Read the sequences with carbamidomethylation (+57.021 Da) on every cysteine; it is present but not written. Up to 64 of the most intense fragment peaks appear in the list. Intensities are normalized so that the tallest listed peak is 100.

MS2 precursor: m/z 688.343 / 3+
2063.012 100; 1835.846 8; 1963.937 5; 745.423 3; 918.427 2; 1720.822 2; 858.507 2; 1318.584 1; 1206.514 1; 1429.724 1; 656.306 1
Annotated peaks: y7 at 745.42, y8 at 858.51, y14 at 1720.82, y15 at 1835.85, y15(2+) at 918.43, y16 at 1963.94, b10 at 1318.58, parent at 2063.01
Best match: VKDEYCLCHLATGDILR
P(correct): 90%
Could also be: nothing close
Modified residues: only the fixed ones
Chemical formula: C88H143N25O28S2
Share of listed intensity explained: 97%
Bond coverage: 5 of 16
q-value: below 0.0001
Neutral mass: 2062.007 Da
Order not fixed by the main ion series: E4-H9, A11-R17

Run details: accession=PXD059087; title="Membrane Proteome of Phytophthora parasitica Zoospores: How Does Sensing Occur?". The sample was prepared from Phytophthora nicotianae. Sample details: material: zoospore flagella membrane fraction; time: zoospore stage; medium: V8 liquid medium, then 2% water agar for 7 days, zoospores released in water; extract: membrane-enriched (Mem-PER), SDS-PAGE gel band in-gel tryptic digest. Proteins were subjected to digestion with trypsin. Instrument of acquisition: timsTOF Pro.